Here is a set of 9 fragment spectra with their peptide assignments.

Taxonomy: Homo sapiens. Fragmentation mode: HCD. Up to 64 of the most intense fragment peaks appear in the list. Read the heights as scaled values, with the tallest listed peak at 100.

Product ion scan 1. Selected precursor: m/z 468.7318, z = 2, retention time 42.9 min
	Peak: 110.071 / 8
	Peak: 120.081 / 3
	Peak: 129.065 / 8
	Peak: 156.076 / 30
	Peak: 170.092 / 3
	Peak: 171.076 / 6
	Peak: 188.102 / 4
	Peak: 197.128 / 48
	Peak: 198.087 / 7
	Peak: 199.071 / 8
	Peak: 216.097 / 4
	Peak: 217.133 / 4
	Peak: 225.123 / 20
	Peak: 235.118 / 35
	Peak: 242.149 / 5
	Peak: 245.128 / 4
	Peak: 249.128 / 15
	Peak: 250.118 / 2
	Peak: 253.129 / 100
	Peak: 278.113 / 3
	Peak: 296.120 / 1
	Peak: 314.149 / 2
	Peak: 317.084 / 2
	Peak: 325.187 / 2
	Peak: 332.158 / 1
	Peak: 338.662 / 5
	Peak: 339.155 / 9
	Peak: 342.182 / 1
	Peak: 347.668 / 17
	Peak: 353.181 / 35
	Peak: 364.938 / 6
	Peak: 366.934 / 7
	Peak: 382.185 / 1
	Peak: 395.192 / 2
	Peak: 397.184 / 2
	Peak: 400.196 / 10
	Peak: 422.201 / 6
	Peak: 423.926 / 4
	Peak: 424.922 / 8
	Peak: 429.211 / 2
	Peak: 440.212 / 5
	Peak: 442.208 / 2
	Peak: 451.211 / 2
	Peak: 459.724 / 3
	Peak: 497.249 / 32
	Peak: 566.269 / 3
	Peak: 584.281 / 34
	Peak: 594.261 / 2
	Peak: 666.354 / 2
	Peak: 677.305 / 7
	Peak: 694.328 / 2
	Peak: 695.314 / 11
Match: (pyro)-QIQSPFPH (0.99)
Fragment matches:
- y(1), 156.076
- y(2), 253.129
- y(3), 400.196
- y(4), 497.249
- y(4)^2, 249.128
- y(5), 584.281
- b(2), 225.123
- b(3), 353.181
- b(4), 440.212
- y(2)-H2O, 235.118
- y(3)-H2O, 382.185
- y(5)-H2O, 566.269
- y(6)-H2O, 694.328
- y(6)-NH3, 695.314
- y(6)-H2O^2, 347.668
- b(4)-H2O, 422.201
- a(2), 197.128
- a(3), 325.187
- precursor-H2O^2, 459.724
- internal QS-CO, 188.102
- internal QS-H2O, 198.087
- internal QS, 216.097
- internal PF-CO, 217.133
- internal IQ, 242.149
- internal PF, 245.128
- internal SPF-H2O, 314.149
- internal SPF, 332.158
- internal PFP, 342.182
- internal SPFP, 429.211
- H immonium, 110.071
- F immonium, 120.081

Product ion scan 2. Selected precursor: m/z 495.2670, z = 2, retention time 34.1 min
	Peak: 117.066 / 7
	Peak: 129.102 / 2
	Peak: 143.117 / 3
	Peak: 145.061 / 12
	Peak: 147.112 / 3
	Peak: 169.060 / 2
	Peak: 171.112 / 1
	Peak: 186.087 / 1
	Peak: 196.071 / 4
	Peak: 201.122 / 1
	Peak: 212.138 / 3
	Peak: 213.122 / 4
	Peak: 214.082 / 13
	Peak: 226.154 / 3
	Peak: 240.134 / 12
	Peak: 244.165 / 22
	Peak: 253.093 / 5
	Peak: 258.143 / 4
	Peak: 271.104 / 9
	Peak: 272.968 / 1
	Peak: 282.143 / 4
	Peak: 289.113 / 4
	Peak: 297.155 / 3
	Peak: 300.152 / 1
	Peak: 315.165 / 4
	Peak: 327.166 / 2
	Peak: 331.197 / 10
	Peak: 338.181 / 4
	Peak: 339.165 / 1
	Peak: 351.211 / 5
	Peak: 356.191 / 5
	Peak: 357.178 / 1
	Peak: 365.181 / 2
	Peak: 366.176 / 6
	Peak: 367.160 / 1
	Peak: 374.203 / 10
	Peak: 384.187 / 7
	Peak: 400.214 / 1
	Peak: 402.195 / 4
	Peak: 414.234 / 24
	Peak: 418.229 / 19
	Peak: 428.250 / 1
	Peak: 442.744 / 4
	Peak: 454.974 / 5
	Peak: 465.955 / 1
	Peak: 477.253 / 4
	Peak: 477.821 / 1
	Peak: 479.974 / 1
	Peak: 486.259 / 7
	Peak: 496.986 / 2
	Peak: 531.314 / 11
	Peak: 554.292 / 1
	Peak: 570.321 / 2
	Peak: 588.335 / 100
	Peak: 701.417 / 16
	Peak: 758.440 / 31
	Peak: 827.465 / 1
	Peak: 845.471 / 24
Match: GSSGLGISSPK (0.99)
Fragment matches:
- y(1), 147.112
- y(2), 244.165
- y(3), 331.197
- y(4), 418.229
- y(5), 531.314
- y(6), 588.335
- y(7), 701.417
- y(7)^2, 351.211
- y(8), 758.440
- y(9), 845.471
- b(2), 145.061
- b(4), 289.113
- b(5), 402.195
- y(1)-H2O, 129.102
- y(2)-H2O, 226.154
- y(4)-H2O, 400.214
- y(6)-H2O, 570.321
- y(9)-H2O, 827.465
- y(9)-H2O^2, 414.234
- b(3)-H2O, 214.082
- b(4)-H2O, 271.104
- b(5)-H2O, 384.187
- b(7)-H2O, 554.292
- a(2), 117.066
- a(5), 374.203
- precursor-H2O^2, 486.259
- internal GL-CO, 143.117
- internal GL, 171.112
- internal IS, 201.122
- internal SGL-H2O, 240.134
- internal SGL, 258.143
- internal SGLG, 315.165

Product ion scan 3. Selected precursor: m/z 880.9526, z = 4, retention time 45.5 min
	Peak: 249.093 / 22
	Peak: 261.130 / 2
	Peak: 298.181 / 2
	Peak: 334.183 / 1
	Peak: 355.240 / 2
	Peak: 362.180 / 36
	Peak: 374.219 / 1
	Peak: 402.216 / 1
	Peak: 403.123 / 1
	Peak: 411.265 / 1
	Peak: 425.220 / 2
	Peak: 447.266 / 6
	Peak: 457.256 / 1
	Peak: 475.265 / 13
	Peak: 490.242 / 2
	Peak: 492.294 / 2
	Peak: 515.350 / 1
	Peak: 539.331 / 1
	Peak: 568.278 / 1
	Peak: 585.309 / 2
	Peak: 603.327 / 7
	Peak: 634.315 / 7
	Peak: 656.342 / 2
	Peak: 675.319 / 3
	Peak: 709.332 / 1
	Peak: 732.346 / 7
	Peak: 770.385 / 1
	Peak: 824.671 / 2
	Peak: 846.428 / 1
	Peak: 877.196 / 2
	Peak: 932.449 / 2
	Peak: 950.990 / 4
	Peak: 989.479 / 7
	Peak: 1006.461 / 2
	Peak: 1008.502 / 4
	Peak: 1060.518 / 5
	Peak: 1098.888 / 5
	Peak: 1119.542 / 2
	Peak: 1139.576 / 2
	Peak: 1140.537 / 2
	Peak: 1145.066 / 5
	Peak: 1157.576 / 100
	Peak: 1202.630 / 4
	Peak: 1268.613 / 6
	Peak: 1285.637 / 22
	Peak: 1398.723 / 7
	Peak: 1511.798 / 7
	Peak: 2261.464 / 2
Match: (ac)-LTSTFLRKNQC(cam)ETRTMLLQPAGSLGSYSYR (0.90)
Fragment matches:
- y(3), 425.220
- y(5), 675.319
- y(6), 732.346
- y(8), 932.449
- y(9), 989.479
- y(10), 1060.518
- y(11), 1157.576
- y(12), 1285.637
- y(13), 1398.723
- y(14), 1511.798
- y(11)-H2O, 1139.576
- y(11)-NH3, 1140.537
- y(12)-NH3, 1268.613
- y(12)-H2O^2, 634.315
- internal LLQ, 355.240

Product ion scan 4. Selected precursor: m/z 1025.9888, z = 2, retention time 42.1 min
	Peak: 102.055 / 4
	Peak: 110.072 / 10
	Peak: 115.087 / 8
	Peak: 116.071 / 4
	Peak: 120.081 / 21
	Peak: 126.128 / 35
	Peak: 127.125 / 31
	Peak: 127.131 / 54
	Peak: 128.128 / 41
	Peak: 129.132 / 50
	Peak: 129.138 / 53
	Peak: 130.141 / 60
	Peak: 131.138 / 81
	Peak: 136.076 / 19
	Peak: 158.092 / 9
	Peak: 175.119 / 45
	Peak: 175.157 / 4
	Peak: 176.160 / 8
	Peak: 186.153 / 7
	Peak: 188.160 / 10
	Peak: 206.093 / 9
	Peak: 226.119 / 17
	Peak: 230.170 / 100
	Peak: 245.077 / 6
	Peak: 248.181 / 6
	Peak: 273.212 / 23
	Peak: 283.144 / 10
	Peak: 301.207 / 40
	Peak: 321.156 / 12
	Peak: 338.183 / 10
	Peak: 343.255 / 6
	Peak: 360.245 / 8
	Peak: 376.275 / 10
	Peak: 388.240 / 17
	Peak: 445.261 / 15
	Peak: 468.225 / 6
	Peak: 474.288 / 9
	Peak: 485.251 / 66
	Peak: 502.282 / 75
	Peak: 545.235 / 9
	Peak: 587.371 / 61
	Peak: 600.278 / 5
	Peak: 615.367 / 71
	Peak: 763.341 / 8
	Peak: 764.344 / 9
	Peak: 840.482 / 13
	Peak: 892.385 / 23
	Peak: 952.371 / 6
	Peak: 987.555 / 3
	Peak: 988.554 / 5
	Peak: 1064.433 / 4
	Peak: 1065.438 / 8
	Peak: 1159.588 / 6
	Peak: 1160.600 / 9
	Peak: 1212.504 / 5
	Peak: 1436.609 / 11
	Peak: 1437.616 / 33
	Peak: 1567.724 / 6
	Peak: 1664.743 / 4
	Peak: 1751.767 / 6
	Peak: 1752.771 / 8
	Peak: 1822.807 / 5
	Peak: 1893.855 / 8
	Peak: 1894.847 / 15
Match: TKASGGLPQFGDEYDFYR (0.90)
Fragment matches:
- y(1), 175.119
- y(2), 338.183
- y(3), 485.251
- y(4), 600.278
- y(5), 763.341
- y(6), 892.385
- y(8), 1064.433
- y(11), 1436.609
- y(1)-NH3, 158.092
- y(2)-NH3, 321.156
- y(3)-NH3, 468.225
- E immonium, 102.055
- F immonium, 120.081
- Y immonium, 136.076

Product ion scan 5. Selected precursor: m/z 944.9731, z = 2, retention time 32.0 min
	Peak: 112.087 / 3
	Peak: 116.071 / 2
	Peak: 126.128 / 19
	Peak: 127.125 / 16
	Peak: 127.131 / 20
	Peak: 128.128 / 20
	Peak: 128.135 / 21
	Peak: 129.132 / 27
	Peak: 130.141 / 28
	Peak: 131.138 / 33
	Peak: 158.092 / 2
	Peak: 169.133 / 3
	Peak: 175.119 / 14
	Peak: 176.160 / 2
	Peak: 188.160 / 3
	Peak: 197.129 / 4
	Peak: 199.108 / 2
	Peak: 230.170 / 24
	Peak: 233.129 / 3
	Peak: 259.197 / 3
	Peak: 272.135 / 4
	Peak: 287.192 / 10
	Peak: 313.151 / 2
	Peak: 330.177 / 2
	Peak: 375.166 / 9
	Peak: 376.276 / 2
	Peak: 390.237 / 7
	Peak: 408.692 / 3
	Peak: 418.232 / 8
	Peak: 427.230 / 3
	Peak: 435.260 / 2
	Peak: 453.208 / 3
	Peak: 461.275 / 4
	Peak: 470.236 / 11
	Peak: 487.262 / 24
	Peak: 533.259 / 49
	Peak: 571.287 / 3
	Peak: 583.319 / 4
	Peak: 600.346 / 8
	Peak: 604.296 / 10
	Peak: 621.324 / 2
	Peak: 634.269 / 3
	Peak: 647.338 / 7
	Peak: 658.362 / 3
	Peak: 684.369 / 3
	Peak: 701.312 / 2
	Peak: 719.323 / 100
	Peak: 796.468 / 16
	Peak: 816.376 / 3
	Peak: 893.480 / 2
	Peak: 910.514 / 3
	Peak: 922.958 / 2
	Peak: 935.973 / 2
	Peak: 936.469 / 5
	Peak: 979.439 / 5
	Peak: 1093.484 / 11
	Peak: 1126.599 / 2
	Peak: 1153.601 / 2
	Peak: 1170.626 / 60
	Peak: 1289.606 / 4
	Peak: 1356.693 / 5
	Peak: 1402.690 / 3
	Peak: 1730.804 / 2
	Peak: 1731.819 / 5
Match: TKGMDADPYNPVLPTNR (0.90)
Fragment matches:
- y(1), 175.119
- y(4), 487.262
- y(5), 600.346
- y(7), 796.468
- y(8), 910.514
- y(10), 1170.626
- y(12), 1356.693
- y(1)-NH3, 158.092
- y(2)-NH3, 272.135
- y(4)-NH3, 470.236
- y(5)-NH3, 583.319
- y(8)-NH3, 893.480
- y(10)-NH3, 1153.601
- internal PTN, 313.151
- internal PYN, 375.166
- internal PYNPV, 571.287
- internal PYNPVL, 684.369
- R-NH3 immonium, 112.087

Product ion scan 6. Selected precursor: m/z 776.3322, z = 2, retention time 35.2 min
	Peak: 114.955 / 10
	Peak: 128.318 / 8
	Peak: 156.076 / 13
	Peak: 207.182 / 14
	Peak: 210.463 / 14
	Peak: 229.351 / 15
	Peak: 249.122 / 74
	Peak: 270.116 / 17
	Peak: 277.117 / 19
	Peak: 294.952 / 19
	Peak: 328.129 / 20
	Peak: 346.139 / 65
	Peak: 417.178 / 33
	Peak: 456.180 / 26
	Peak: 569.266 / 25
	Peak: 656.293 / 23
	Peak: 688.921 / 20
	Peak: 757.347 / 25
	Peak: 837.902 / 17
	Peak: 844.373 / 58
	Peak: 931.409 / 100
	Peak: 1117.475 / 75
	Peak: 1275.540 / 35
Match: EFSAGESSTSLDANH (0.99)
Fragment matches:
- y(1), 156.076
- y(2), 270.116
- y(4), 456.180
- y(5), 569.266
- y(6), 656.293
- y(7), 757.347
- y(8), 844.373
- y(9), 931.409
- y(11), 1117.475
- y(13), 1275.540
- b(2), 277.117
- b(3)-H2O, 346.139
- b(4)-H2O, 417.178
- a(2), 249.122

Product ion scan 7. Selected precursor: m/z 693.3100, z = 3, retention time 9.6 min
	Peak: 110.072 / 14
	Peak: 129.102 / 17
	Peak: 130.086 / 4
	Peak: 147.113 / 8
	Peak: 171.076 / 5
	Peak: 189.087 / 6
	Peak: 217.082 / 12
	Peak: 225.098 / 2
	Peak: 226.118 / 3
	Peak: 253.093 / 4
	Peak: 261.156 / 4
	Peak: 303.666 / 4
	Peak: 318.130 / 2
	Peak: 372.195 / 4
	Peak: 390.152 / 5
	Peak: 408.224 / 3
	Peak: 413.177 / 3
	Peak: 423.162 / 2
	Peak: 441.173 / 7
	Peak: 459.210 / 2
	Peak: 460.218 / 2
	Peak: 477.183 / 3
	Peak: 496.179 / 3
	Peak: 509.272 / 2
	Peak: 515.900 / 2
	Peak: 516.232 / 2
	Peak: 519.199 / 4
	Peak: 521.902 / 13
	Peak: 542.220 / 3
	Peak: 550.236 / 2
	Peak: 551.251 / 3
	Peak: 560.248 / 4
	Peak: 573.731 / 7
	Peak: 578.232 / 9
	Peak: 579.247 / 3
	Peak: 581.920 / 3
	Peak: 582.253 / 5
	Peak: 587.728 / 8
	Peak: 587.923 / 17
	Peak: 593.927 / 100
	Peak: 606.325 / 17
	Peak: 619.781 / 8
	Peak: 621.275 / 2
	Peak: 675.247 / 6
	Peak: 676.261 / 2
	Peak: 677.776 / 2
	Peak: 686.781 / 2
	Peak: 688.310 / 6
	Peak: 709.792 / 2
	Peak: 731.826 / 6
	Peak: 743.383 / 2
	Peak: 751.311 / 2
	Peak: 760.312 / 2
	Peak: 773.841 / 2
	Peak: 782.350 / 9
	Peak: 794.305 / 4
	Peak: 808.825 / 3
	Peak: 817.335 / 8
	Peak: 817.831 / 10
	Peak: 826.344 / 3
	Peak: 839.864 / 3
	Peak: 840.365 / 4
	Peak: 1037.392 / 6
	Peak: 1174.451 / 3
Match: (ac)-QKTDTSHHDQDHPTFNK (0.90)
Fragment matches:
- y(1), 147.113
- y(2), 261.156
- y(3), 408.224
- y(4), 509.272
- y(5), 606.325
- y(5)^2, 303.666
- y(6), 743.383
- y(6)^2, 372.195
- y(9)^2, 551.251
- y(10)^2, 619.781
- y(11)^2, 688.310
- y(12)^2, 731.826
- y(13)^2, 782.350
- y(14)^2, 839.864
- y(14)^3, 560.248
- y(15)^3, 593.927
- b(1), 171.076
- y(1)-H2O, 129.102
- y(1)-NH3, 130.086
- y(13)-NH3^2, 773.841
- internal TDT, 318.130
- internal HHD, 390.152
- internal DTSH, 441.173
- internal PTFN, 460.218
- internal SHHD, 477.183
- internal HDQD, 496.179
- H immonium, 110.072
- y(14)^2 isotope, 840.365

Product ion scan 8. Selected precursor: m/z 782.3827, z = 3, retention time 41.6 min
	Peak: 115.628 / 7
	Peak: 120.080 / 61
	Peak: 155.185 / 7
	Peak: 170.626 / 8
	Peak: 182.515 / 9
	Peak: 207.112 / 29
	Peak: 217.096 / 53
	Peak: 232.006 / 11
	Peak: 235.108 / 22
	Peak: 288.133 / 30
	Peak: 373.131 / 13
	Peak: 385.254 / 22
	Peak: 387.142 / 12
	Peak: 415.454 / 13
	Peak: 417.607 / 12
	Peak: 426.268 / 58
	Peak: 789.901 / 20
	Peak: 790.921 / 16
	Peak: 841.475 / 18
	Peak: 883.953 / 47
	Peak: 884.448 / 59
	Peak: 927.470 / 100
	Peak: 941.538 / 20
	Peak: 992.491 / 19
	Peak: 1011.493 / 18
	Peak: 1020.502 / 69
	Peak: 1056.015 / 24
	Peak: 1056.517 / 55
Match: FSAGESSTSLDANHTGAVVEPLR (0.90)
Fragment matches:
- y(3), 385.254
- y(9), 941.538
- y(17)^2, 883.953
- y(18)^2, 927.470
- y(20)^2, 1020.502
- y(21)^2, 1056.015
- b(2), 235.108
- y(20)-H2O^2, 1011.493
- b(2)-H2O, 217.096
- b(3)-H2O, 288.133
- a(2), 207.112
- F immonium, 120.080
- y(17)^2 isotope, 884.448
- y(21)^2 isotope, 1056.517

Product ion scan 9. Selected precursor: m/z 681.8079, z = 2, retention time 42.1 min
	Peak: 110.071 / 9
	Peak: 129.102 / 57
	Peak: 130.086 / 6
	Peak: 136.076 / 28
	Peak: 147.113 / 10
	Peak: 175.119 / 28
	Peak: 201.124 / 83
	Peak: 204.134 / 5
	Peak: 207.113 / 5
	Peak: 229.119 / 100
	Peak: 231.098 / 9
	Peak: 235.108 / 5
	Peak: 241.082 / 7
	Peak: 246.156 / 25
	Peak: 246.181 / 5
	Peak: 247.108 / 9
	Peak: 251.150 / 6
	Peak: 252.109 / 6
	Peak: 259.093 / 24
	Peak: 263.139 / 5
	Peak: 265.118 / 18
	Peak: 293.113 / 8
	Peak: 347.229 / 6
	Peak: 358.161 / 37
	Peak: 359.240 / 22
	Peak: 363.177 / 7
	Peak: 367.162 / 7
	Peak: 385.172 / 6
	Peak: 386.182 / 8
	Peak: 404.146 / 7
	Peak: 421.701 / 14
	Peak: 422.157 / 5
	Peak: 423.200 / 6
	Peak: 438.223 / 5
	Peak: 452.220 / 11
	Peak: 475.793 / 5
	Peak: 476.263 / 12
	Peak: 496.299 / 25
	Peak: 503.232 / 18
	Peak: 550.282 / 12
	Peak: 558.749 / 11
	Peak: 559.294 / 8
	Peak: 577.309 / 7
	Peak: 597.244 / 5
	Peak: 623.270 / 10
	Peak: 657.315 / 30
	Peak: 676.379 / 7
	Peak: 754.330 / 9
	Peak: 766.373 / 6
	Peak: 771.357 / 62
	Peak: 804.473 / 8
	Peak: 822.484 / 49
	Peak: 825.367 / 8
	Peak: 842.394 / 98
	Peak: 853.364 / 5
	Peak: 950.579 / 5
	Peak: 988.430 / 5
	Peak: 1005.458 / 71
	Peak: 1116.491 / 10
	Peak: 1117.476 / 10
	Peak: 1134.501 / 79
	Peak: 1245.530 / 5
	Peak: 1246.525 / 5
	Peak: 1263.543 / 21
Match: VEEYAN(deam)C(cam)HLAR (0.99)
Fragment matches:
- y(1), 175.119
- y(2), 246.156
- y(3), 359.240
- y(4), 496.299
- y(6), 771.357
- y(6)^2, 386.182
- y(7), 842.394
- y(7)^2, 421.701
- y(8), 1005.458
- y(8)^2, 503.232
- y(9), 1134.501
- y(10), 1263.543
- b(2), 229.119
- b(3), 358.161
- y(6)-NH3, 754.330
- y(7)-NH3, 825.367
- y(8)-NH3, 988.430
- y(9)-H2O, 1116.491
- y(9)-H2O^2, 558.749
- y(10)-H2O, 1245.530
- y(10)-NH3, 1246.525
- y(10)-H2O^2, 623.270
- a(2), 201.124
- internal YA-CO, 207.113
- internal EE-CO, 231.098
- internal YA, 235.108
- internal EE-H2O, 241.082
- internal HL, 251.150
- internal EE, 259.093
- internal EY-CO, 265.118
- internal EY, 293.113
- internal EEY-H2O, 404.146
- internal EEY, 422.157
- H immonium, 110.071
- Y immonium, 136.076